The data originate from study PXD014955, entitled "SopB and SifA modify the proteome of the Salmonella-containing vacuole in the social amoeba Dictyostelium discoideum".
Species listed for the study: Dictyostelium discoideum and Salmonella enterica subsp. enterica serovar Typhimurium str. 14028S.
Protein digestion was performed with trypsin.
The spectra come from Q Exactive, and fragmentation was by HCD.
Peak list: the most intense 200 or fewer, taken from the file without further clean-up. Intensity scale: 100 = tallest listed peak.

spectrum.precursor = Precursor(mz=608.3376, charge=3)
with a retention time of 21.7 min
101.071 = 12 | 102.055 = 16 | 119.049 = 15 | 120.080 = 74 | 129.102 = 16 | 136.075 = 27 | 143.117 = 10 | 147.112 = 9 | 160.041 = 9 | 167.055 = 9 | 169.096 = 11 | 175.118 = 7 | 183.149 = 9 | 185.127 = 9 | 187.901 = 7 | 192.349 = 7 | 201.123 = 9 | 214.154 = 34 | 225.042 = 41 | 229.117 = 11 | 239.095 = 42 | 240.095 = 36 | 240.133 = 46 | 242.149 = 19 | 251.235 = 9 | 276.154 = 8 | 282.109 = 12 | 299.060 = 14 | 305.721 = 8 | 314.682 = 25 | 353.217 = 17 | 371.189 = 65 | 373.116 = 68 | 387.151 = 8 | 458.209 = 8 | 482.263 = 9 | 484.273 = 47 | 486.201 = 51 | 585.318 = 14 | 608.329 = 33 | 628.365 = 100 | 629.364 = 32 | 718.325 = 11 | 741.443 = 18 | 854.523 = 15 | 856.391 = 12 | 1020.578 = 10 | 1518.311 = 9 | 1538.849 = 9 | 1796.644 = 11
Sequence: (+57.02)-ALEIPC(+57.02)DILIPAALEK
Confidence: 70%
Lower-ranked matches: n/a
Fragment assignments:
y6+: 628.365
int(PC(+57.02)D): 373.116
b3+: 371.189
int(IPC(+57.02)D): 486.201
b4+: 484.273
int(PAA): 240.133
a2+: 214.154
y6+ M+1: 629.364
y6++: 314.682
b2+: 242.149
y7+: 741.443
int(IPAA): 353.217
y1-H2O+: 129.102
Imm-E: 102.055
y8+: 854.523
a1+: 101.071
b7+: 856.391
y1+: 147.112
y2+: 276.154